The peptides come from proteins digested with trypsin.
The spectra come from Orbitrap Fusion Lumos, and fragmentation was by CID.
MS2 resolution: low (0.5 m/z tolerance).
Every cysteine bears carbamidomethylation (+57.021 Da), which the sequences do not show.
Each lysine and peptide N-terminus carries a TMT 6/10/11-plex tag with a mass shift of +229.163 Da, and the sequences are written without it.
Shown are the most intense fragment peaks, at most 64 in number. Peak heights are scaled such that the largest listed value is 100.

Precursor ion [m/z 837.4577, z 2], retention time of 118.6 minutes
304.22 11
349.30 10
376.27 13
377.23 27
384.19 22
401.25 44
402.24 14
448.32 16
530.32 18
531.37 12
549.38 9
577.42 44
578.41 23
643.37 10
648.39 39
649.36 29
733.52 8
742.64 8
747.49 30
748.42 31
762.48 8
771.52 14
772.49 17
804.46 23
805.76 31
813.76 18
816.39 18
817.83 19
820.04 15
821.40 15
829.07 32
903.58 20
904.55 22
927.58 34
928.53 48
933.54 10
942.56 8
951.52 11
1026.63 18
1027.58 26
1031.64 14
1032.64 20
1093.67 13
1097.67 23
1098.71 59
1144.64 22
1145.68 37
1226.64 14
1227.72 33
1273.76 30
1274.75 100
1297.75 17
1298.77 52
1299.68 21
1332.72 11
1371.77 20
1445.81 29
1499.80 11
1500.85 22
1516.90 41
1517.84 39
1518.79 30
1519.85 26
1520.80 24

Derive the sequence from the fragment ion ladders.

Precursor (2+) at m/z 837.4577: neutral mass 1672.901 Da.

With water plus a proton (19.018) as the starting point, the y ladder from the C-terminus reads:
y2 304.22: +285.20 = a gap that may be E + R, or V + W (this step gives no order)
y3 401.25: +97.03 = P
y4 530.32: +129.07 = E
y5 643.37: +113.05 = L/I
y6 771.52: +128.15 = Q
y ion 927.58: +156.06 = a gap that may be R, or G + V (this step gives no order)
y ion 1026.63: +99.05 = V
y ion 1097.67: +71.04 = A
y ion 1226.64: +128.97 = E
y ion 1297.75: +71.11 = A
Step from the last y ion to MH+: 376.16 = F with the terminal +229.16

b-ion series, N-terminus onward, starting at 1.007 (a proton):
b1 377.23: +376.22 = F with the terminal +229.16
b2 448.32: +71.09 = A
b3 577.42: +129.10 = E
b4 648.39: +70.97 = A
b5 747.49: +99.10 = V
b6 804.46: +56.97 = G
b7 903.58: +99.12 = V
b8 1031.64: +128.06 = Q
b9 1144.64: +113.00 = L/I
b10 1273.76: +129.12 = E
b12 1499.80: +226.04 = a gap that may be E + P, or L/I + L/I (this step gives no order)
Difference between MH+ less water and the last b ion: 156.10 = R

From b 1499.80, y 304.22 and the neutral mass: 129.10 = E

With a calculated mass of 1672.899 Da, FAEAVGVQLEPER is the matched peptide. Note that the steps do not separate L from I.

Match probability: 99%
Fragment ions:
577.42 → b3
401.25 → y3
648.39 → b4
927.58 → y8
1273.76 → b10
747.49 → b5
377.23 → b1
1097.67 → y10
804.46 → b6
384.19 → y3-NH3
1144.64 → b9
903.58 → b7
1026.63 → y9
530.32 → y4
1297.75 → y12
448.32 → b2
1031.64 → b8
402.24 → y3 isotope
771.52 → y6
1226.64 → y11
1499.80 → b12
304.22 → y2
349.30 → a1
643.37 → y5
549.38 → a3